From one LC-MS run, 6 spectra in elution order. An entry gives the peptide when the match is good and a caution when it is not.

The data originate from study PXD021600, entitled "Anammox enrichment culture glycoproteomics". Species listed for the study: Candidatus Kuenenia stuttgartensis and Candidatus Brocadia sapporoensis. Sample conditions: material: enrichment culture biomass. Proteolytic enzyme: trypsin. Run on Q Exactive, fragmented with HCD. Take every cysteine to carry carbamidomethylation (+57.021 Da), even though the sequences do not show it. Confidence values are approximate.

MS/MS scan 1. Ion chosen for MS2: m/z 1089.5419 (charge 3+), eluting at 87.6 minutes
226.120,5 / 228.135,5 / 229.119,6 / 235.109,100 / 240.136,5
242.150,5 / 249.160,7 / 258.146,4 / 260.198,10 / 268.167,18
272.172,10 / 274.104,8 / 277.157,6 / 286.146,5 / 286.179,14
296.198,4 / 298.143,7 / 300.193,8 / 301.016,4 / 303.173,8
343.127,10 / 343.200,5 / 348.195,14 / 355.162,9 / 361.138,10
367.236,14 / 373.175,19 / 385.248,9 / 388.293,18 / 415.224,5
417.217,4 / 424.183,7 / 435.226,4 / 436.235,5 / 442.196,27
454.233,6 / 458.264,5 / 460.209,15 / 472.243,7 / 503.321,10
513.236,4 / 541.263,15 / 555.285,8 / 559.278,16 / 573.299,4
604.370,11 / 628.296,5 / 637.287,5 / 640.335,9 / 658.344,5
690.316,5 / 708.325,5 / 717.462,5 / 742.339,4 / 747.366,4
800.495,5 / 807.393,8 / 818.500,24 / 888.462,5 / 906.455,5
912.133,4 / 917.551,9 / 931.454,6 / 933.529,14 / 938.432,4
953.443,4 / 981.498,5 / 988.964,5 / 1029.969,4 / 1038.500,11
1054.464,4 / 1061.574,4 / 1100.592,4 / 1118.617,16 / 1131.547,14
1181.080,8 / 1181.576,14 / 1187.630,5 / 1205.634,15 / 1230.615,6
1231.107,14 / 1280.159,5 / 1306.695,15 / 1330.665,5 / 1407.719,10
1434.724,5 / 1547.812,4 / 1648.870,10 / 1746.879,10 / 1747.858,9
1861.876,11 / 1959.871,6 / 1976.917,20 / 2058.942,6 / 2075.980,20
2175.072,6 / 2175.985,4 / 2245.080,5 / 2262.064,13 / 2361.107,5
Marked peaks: {"260.198": "y2", "388.293": "y3", "503.321": "y4", "604.370": "y5", "717.462": "y6", "818.500": "y7", "933.529": "y8", "1061.574": "y9", "1118.617": "y10", "1205.634": "y11", "1306.695": "y12", "1407.719": "y13", "1746.879": "y16", "1861.876": "y17", "931.454": "y17 2+", "1976.917": "y18", "988.964": "y18 2+", "2075.980": "y19", "1038.500": "y19 2+", "2175.072": "y20", "2262.064": "y21", "1131.547": "y21 2+", "1181.080": "y22 2+", "1230.615": "y23 2+", "1280.159": "y24 2+", "1330.665": "y25 2+", "235.109": "b2", "348.195": "b3", "435.226": "b4", "708.325": "b7", "807.393": "b8", "906.455": "b9", "800.495": "y7-H2O", "458.264": "y8-H2O 2+", "1100.592": "y10-H2O", "1187.630": "y11-H2O", "1959.871": "y18-NH3", "2058.942": "y19-NH3", "1029.969": "y19-NH3 2+", "2245.080": "y21-NH3", "417.217": "b4-H2O", "690.316": "b7-H2O", "888.462": "b9-H2O", "240.136": "internal LSG-H2O", "249.160": "internal YL-CO", "258.146": "internal LSG", "268.167": "internal VVS-H2O", "274.104": "internal GDT", "277.157": "internal YL", "286.179": "internal VVS", "300.193": "internal TVV", "361.138": "internal SGDT", "373.175": "internal LSGD", "385.248": "internal VVVS", "415.224": "internal DTVV", "1181.576": "y22 2+ M+1", "1231.107": "y23 2+ M+1"}
Potential peptides:
- AYLSGDTVVVSVVDDD[Dehydrated]QNTTSGQDTLTDKLK (confidence 50%)
- AYLSGDTVVVSVVDD[Dehydrated]DQNTTSGQDTLTDKLK (confidence 35%)
The doubt is over which residue is modified.

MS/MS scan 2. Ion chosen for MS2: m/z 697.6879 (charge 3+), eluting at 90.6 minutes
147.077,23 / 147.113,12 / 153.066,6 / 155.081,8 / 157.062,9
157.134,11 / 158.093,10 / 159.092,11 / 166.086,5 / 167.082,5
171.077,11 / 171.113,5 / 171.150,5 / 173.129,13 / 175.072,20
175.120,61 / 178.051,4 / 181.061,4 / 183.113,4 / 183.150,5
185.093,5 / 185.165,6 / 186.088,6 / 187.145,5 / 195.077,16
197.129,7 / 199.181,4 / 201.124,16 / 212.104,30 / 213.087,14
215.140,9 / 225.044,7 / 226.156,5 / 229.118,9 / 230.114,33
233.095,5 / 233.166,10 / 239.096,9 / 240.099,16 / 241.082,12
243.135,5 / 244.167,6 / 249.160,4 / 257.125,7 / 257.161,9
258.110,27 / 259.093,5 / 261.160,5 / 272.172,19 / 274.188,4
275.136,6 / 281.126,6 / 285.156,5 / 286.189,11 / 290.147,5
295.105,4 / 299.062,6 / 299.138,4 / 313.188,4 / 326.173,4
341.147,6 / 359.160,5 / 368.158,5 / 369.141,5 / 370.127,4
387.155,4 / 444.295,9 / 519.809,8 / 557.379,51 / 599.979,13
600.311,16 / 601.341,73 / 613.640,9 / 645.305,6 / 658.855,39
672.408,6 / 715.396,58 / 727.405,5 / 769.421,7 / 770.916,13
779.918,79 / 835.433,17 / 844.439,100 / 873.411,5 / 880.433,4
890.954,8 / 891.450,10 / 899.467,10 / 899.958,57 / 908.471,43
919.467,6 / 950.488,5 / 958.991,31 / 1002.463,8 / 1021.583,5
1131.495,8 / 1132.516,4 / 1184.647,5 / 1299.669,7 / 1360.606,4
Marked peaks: {"175.120": "y1", "274.188": "y2", "444.295": "y4", "557.379": "y5", "672.408": "y6", "769.421": "y7", "519.809": "y9 2+", "601.341": "y10 2+", "658.855": "y11 2+", "715.396": "y12 2+", "779.918": "y13 2+", "844.439": "y14 2+", "908.471": "y15 2+", "958.991": "y16 2+", "175.072": "b2", "158.093": "y1-NH3", "257.161": "y2-NH3", "1021.583": "y9-NH3", "1184.647": "y10-NH3", "1299.669": "y11-NH3", "770.916": "y13-H2O 2+", "835.433": "y14-H2O 2+", "899.467": "y15-H2O 2+", "899.958": "y15-NH3 2+", "950.488": "y16-NH3 2+", "157.062": "b2-H2O", "258.110": "b3-H2O", "387.155": "b4-NH3", "147.077": "a2", "171.113": "internal LG", "201.124": "internal LD-CO", "212.104": "internal TQ-H2O", "215.140": "internal EL-CO", "229.118": "internal LD", "230.114": "internal TQ", "241.082": "internal EE-H2O", "243.135": "internal EL", "259.093": "internal EE", "341.147": "internal TQE-H2O", "359.160": "internal TQE"}
Potential peptides:
- SSTQEELDYLRD[Dehydrated]DLGLVR (confidence 80%)
- SSTQEELDYLRDD[Dehydrated]LGLVR (confidence 5%)
The doubt is over which residue is modified.

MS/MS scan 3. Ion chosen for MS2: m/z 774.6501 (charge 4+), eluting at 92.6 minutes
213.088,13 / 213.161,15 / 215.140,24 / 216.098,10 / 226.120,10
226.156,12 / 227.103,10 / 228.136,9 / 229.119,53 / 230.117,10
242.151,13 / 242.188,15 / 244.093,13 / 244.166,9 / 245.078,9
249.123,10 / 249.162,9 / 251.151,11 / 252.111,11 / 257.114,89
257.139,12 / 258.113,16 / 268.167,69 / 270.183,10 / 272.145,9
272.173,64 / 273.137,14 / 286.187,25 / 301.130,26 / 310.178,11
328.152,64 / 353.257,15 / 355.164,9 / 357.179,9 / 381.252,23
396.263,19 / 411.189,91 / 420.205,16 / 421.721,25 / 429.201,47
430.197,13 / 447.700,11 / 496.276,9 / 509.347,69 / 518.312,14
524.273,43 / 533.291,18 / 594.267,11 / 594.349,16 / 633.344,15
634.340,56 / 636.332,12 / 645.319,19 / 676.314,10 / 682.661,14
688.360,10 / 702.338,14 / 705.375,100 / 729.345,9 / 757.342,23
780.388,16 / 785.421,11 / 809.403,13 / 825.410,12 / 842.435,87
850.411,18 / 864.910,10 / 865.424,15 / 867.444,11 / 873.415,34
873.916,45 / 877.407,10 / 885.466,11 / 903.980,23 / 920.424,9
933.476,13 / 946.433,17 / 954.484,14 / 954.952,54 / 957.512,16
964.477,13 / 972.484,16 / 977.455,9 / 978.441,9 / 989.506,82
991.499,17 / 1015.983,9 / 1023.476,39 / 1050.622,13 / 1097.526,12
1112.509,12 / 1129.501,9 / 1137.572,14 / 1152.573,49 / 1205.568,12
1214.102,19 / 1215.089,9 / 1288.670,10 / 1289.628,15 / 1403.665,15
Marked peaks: {"420.205": "y3", "533.291": "y4", "634.340": "y5", "705.375": "y6", "842.435": "y7", "421.721": "y7 2+", "989.506": "y8", "1152.573": "y9", "1289.628": "y10", "645.319": "y10 2+", "1403.665": "y11", "702.338": "y11 2+", "780.388": "y13 2+", "873.415": "y15 2+", "954.952": "y16 2+", "1023.476": "y17 2+", "682.661": "y17 3+", "809.403": "y21 3+", "257.114": "b2", "328.152": "b3", "429.201": "b4", "1050.622": "b10", "594.349": "b11 2+", "903.980": "b17 2+", "825.410": "y7-NH3", "972.484": "y8-NH3", "864.910": "y15-NH3 2+", "946.433": "y16-NH3 2+", "411.189": "b4-H2O", "524.273": "b5-H2O", "229.119": "a2", "215.140": "internal TI", "226.156": "internal KP", "242.188": "internal IK", "244.093": "internal GEG", "251.151": "internal IH", "252.111": "internal NH", "268.167": "internal PVA", "273.137": "internal HY-CO", "301.130": "internal HY", "381.252": "internal PVAI", "396.263": "internal KPVA", "518.312": "internal PVAIH", "873.916": "y15 2+ M+1"}
Potential peptides:
- [Formyl]-DIATIKPVAIHYGEGVNHYFHATLMNR (confidence 85%)

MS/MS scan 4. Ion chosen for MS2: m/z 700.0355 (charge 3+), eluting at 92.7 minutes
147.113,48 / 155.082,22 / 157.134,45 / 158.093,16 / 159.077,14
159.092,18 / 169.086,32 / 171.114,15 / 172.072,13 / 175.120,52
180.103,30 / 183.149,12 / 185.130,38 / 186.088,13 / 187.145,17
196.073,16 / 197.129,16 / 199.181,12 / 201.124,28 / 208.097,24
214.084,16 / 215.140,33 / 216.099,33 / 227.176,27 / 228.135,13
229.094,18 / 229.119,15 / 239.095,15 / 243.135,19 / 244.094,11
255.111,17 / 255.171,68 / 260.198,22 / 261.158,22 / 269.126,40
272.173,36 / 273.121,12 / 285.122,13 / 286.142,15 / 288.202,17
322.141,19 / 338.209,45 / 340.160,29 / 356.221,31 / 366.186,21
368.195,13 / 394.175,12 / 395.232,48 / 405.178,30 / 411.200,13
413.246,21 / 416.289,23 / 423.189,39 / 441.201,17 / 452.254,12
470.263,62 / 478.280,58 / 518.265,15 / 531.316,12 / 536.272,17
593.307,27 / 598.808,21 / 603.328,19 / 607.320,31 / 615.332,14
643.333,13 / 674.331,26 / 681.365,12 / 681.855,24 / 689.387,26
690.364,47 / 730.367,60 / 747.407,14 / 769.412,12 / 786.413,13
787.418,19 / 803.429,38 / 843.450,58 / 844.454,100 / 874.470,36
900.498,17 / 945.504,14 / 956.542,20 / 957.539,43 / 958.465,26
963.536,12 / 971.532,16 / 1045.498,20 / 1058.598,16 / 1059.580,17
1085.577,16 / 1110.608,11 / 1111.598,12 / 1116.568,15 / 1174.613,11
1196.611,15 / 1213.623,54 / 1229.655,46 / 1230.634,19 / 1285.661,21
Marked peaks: {"147.113": "y1", "260.198": "y2", "416.289": "y4", "531.316": "y5", "689.387": "y7", "803.429": "y8", "874.470": "y9", "945.504": "y10", "1116.568": "y12", "1213.623": "y13", "607.320": "y13 2+", "255.171": "b2", "356.221": "b3", "413.246": "b4", "470.263": "b5", "615.332": "y6-NH3", "338.209": "b3-H2O", "395.232": "b4-H2O", "452.254": "b5-H2O", "227.176": "a2", "216.099": "internal TGG", "228.135": "internal GGL", "255.111": "internal NGT-H2O", "269.126": "internal PGN", "273.121": "internal NGT", "411.200": "internal PGNAA"}
Potential peptides:
- [Formyl]-LITGGLGSSAPGNAANGTDGVLK (confidence 85%)

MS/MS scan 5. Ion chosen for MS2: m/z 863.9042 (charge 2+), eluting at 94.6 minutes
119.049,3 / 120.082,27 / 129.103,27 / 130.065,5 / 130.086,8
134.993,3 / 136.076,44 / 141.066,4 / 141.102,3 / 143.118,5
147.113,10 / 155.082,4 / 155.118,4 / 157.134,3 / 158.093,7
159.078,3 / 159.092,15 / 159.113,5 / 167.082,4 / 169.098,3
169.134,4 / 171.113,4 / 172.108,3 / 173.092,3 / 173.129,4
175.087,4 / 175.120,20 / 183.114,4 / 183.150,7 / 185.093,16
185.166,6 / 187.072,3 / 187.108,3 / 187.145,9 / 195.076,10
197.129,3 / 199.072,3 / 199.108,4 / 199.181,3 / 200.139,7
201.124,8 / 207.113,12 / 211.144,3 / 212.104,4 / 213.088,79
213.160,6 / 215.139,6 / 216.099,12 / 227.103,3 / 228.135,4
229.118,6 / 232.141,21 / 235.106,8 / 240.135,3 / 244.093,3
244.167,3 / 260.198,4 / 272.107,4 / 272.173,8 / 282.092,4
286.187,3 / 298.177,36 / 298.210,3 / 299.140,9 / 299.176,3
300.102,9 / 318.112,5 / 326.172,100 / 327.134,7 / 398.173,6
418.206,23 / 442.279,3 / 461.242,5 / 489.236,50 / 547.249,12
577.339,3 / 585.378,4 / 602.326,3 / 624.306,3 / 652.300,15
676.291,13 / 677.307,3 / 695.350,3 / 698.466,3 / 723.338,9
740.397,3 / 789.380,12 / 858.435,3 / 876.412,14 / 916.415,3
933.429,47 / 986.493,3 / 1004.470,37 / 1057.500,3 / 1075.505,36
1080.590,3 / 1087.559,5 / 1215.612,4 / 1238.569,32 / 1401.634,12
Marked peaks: {"175.120": "y1", "232.141": "y2", "418.206": "y4", "547.249": "y5", "676.291": "y6", "789.380": "y7", "876.412": "y8", "933.429": "y9", "1004.470": "y10", "1075.505": "y11", "1238.569": "y12", "1401.634": "y13", "213.088": "b2", "326.172": "b3", "489.236": "b4", "652.300": "b5", "723.338": "b6", "158.093": "y1-NH3", "1057.500": "y11-H2O", "195.076": "b2-H2O", "185.093": "a2", "298.177": "a3", "461.242": "a4", "624.306": "a5", "159.078": "internal EG-CO", "173.129": "internal SI-CO", "183.114": "internal SI-H2O", "183.150": "internal PI-CO", "187.072": "internal EG", "201.124": "internal SI", "211.144": "internal PI", "216.099": "internal AGS", "244.093": "internal GEG", "299.140": "internal YY-CO", "327.134": "internal YY", "398.173": "internal YYA", "136.076": "imm(Y)"}
Potential peptides:
- [Formyl]-SPIYYAAGSIEEGEGR (confidence 90%)

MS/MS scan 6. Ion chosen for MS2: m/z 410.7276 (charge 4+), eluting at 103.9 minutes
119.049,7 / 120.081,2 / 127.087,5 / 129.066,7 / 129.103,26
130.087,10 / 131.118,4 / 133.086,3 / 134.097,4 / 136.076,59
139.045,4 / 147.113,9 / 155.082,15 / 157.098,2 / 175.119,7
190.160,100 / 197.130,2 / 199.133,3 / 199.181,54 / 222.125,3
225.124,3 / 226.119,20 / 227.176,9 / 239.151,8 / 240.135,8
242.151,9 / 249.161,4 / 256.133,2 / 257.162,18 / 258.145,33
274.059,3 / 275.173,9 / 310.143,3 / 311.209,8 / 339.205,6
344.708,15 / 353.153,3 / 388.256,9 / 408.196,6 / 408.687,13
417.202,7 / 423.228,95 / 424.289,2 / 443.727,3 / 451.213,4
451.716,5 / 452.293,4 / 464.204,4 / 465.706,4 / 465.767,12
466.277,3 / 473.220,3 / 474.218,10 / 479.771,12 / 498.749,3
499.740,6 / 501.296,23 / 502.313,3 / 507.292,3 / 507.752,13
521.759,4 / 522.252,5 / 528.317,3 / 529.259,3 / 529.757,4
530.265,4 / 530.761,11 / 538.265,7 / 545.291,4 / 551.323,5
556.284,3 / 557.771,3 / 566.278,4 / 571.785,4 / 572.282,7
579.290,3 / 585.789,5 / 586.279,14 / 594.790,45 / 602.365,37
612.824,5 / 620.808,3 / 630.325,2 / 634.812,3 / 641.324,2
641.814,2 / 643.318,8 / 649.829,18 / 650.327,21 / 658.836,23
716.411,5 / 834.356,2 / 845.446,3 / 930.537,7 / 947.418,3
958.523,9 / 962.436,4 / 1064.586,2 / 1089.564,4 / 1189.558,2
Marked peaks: {"147.113": "y1", "275.173": "y2", "388.256": "y3", "551.323": "y4", "962.436": "y7", "538.265": "y8 2+", "630.325": "y10 2+", "658.836": "y11 2+", "227.176": "b2", "452.293": "b5", "845.446": "b8", "958.523": "b9", "1089.564": "b10", "129.103": "y1-H2O", "130.087": "y1-NH3", "257.162": "y2-H2O", "258.145": "y2-NH3", "529.259": "y8-H2O 2+", "529.757": "y8-NH3 2+", "649.829": "y11-H2O 2+", "650.327": "y11-NH3 2+", "199.181": "a2", "930.537": "a9", "226.119": "internal PGA", "242.151": "internal GAL", "339.205": "internal LPGA", "408.196": "internal LMY", "136.076": "imm(Y)"}
Potential peptides:
- LLPGALIELMYIQK + a calcium ion in place of two protons (+37.947 Da) (site open) (confidence 90%)